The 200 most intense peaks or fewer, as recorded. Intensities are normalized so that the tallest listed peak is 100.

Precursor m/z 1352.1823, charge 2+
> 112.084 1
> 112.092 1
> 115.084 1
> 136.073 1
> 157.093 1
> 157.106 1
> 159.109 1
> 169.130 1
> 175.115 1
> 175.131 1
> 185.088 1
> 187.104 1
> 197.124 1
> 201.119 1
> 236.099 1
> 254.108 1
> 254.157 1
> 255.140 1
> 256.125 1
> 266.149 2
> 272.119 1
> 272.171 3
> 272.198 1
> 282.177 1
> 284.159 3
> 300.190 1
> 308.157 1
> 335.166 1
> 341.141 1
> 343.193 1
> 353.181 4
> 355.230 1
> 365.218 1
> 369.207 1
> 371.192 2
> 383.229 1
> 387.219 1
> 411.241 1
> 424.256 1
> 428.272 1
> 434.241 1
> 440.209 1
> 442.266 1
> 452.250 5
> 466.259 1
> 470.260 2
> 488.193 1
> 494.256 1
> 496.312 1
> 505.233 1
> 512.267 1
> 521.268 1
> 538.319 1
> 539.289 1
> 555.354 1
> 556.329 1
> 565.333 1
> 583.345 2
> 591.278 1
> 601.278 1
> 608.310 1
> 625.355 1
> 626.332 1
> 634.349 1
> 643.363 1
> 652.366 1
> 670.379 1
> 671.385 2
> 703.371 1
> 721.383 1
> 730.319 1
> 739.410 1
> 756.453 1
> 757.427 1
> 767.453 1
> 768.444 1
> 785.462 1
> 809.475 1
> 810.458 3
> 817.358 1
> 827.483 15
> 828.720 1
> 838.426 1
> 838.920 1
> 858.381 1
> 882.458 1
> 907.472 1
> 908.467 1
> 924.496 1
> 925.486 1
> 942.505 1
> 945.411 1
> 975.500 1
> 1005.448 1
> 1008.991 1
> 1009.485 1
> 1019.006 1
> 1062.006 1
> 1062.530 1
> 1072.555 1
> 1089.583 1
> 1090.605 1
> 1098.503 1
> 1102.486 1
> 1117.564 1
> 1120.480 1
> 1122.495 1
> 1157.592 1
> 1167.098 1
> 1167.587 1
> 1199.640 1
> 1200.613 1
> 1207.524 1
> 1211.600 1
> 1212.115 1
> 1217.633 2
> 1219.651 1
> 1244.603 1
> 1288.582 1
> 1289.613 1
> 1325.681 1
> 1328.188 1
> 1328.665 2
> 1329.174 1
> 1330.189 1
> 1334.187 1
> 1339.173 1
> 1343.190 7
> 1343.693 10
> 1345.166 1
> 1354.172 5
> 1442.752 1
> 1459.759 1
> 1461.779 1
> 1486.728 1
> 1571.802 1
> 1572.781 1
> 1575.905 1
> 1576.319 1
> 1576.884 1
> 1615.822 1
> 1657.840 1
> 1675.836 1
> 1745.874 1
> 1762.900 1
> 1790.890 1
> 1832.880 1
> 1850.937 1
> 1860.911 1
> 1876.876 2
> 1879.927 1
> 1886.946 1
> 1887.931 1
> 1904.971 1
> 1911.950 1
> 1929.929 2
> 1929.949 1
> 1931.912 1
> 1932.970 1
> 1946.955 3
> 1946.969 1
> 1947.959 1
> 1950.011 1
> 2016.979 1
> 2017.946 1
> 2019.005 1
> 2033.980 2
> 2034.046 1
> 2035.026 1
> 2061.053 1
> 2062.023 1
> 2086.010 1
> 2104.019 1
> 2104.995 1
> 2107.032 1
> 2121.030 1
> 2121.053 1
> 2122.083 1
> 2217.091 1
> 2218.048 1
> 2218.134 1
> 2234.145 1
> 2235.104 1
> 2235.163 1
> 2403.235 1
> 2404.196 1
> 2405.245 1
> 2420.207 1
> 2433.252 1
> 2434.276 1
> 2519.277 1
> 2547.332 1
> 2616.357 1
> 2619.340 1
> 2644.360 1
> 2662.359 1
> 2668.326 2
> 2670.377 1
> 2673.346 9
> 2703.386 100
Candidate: SPVSVLSSPSSSELEQFDALSQRPR (90%)
Mods: none
Elemental formula: C115H187N33O42
Bonds covered: 18 of 24
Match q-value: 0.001
Measured neutral mass: 2702.350 Da
Residues the ladder does not order: S1-P2, P9-S11, S12-E13, L14-E15, P24-R25
Annotation:
* 827.483 = y7+
* 1343.693 = precursor-H2O++ 13C
* 1343.190 = precursor-H2O++
* 452.250 = b5-H2O+
* 353.181 = b4-H2O+
* 272.171 = y2+
* 1946.955 = y17+
* 810.458 = y7-NH3+
* 284.159 = b3+
* 371.192 = b4+
* 1929.929 = b19-H2O+
* 1328.665 = y11-H2O+
* 266.149 = b3-H2O+
* 583.345 = b6+
* 1876.876 = b18+
* 2033.980 = y18+
* 470.260 = b5+
* 1217.633 = y10+
* 1200.613 = y10-NH3+
* 2519.277 = y23+
* 2420.207 = y22+
* 565.333 = b6-H2O+
* 626.332 = y5-NH3+
* 2121.030 = y19+
* 1947.959 = y17+ 13C
* 1459.759 = y12+
* 442.266 = a5+
* 925.486 = y8-NH3+
* 652.366 = b7-H2O+
* 556.329 = y4+
* 643.363 = y5+
* 721.383 = y12-H2O++
* 942.505 = y8+
* 1442.752 = y12-NH3+
* 428.272 = y3+
* 383.229 = PVSV internal
* 1072.555 = y9-NH3+
* 496.312 = PVSVL internal
* 809.475 = y7-H2O+
* 300.190 = SVL internal
* 670.379 = b7+
* 1657.840 = y14-H2O+
* 1675.836 = y14+
* 2016.979 = y18-NH3+
* 625.355 = y5-H2O+
* 2217.091 = y20-NH3+
* 756.453 = y6+
* 1167.098 = y21++
* 1117.564 = y20++
* 411.241 = y3-NH3+
* 1089.583 = y9+
* 157.106 = y1-H2O+
* 538.319 = y4-H2O+
* 1199.640 = y10-H2O+
* 601.278 = PSSSEL internal
* 838.426 = y14++
* 1008.991 = y18-NH3++
* 1486.728 = b15+
* 1832.880 = y16-NH3+
* 1244.603 = b13+
* 924.496 = y8-H2O+
* 838.920 = y14++ 13C
* 1009.485 = y18-NH3++ 13C

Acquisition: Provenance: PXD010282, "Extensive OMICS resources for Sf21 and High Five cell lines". The study covers Spodoptera frugiperda and Trichoplusia ni. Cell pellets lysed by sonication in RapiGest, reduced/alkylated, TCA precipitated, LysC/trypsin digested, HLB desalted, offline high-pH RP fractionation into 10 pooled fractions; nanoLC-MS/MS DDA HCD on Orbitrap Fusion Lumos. Recorded for this sample: strain: Sf21; material: cells; extract: tryptic peptides, high pH reversed-phase prefractionated; method: MaxQuant Andromeda peak list, HCD FTMS. Digestion enzyme: trypsin. Multiply charged fragments may be listed at their singly charged m/z, since the data were charge-deconvoluted.